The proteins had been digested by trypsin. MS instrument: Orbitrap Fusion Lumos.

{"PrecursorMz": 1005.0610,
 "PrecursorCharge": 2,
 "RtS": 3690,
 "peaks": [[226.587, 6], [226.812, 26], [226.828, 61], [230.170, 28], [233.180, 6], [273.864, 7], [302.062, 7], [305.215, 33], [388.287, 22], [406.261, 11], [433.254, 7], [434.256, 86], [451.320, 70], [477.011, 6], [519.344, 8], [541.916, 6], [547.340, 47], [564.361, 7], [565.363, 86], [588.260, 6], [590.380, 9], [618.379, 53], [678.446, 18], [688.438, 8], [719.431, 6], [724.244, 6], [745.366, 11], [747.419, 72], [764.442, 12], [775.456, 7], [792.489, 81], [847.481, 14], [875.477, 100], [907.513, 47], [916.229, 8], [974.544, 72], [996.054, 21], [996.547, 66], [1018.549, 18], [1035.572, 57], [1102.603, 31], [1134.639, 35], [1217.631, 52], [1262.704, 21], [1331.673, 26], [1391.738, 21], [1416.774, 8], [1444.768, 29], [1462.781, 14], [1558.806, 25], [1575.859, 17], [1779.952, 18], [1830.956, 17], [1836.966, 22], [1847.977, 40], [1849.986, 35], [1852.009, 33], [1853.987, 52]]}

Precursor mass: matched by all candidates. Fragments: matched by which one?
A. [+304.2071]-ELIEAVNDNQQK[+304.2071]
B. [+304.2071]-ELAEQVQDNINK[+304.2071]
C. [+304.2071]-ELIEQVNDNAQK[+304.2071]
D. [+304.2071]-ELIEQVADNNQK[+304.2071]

Best fit: B
In terms of matched b and y ions, the counts are 6 for A, 22 for B, 6 for C and 6 for D.

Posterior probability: 0.99
What each peak is: 451.32 y1; 565.36 y2; 678.45 y3; 792.49 y4; 907.51 y5; 1035.57 y6; 1134.64 y7; 1262.70 y8; 1391.74 y9; 1462.78 y10; 1575.86 y11; 434.26 b1; 547.34 b2; 618.38 b3; 747.42 b4; 875.48 b5; 974.54 b6; 1102.60 b7; 1217.63 b8; 1331.67 b9; 1444.77 b10; 1558.81 b11; 775.46 y4-17; 1018.55 y6-17; 406.26 a1; 519.34 a2; 590.38 a3; 847.48 a5; 996.05 precursor-18^2; 996.55 precursor-17^2; 305.22 cleaved tag